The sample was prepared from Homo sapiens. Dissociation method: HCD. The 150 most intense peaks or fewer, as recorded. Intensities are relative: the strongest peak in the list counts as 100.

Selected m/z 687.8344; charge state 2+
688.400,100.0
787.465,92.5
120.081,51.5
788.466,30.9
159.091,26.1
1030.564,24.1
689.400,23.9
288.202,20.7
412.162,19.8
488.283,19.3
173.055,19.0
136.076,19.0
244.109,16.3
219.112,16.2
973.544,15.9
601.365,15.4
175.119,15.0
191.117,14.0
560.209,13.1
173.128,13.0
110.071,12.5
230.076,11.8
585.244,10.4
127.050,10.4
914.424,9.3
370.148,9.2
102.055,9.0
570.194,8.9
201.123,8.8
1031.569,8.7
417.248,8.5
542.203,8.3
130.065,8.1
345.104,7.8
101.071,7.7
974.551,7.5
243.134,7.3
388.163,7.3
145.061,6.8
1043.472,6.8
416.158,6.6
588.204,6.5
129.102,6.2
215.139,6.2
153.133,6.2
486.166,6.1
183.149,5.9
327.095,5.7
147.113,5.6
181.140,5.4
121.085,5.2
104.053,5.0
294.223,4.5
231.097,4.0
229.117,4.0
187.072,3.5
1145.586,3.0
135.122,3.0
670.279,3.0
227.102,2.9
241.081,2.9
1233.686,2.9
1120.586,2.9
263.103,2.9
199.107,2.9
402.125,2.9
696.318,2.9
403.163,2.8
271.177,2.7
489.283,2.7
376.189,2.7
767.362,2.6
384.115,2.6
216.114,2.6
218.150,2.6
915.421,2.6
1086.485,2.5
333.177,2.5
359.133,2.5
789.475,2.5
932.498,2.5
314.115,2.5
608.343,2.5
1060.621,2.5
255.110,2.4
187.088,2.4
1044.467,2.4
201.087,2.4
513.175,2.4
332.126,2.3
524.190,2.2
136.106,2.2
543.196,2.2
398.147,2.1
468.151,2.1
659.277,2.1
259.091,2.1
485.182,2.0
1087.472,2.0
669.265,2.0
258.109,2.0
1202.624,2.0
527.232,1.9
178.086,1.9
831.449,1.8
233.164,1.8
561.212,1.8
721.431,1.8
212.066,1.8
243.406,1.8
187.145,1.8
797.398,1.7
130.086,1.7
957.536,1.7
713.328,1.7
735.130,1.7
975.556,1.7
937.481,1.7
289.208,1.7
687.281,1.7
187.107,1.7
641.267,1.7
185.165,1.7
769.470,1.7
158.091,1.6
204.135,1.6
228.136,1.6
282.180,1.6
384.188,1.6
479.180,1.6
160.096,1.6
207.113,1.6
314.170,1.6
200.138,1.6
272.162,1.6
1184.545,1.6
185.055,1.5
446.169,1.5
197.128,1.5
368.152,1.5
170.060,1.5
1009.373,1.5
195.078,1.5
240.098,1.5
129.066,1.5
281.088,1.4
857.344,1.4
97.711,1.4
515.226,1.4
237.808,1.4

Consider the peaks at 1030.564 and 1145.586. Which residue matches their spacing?
Measured gap 115.022 versus residue mass 115.027: a match to aspartate (D).

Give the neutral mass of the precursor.
1373.654 Da, from (m/z − 1.00728) × 2.

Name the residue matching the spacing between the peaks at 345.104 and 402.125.
Taking the difference yields 57.021, in agreement with glycine (G), residue mass 57.021.

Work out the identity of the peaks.
102.055  E immonium
145.061  a2
158.091  y1-17
159.091  W immonium
160.096  W immonium M+1
173.055  b2
173.128  internal SL-28
175.119  y1
187.107  internal VS
201.087  internal AE
201.123  internal SL
212.066  b3-18
215.139  internal EL-28
216.114  internal GW-28
230.076  b3
243.134  internal EL
244.109  internal GW
271.177  y2-17
272.162  internal SLA
288.202  y2
289.208  y2 M+1
314.170  internal LAE
327.095  b4-18
345.104  b4
359.133  internal DGW
384.115  b5-18
402.125  b5
416.158  internal GDGW
417.248  y3
488.283  y4
489.283  y4 M+1
560.209  a6
561.212  a6 M+1
570.194  b6-18
588.204  b6
601.365  y5
669.265  b7-18
787.465  y7
788.466  y7 M+1
789.475  y7 M+2
973.544  y8
974.551  y8 M+1
975.556  y8 M+2
1030.564  y9
1031.569  y9 M+1
1087.472  b11
1145.586  y10
1202.624  y11

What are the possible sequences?
GDGDGWVSLAELR
Confidence in the match: high

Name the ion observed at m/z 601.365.
m/z 601.365 is identified as y5, representing the last 5 residues (LAELR), charge 1+.

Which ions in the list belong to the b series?
b2, b3, b4, b5, b6 and b11.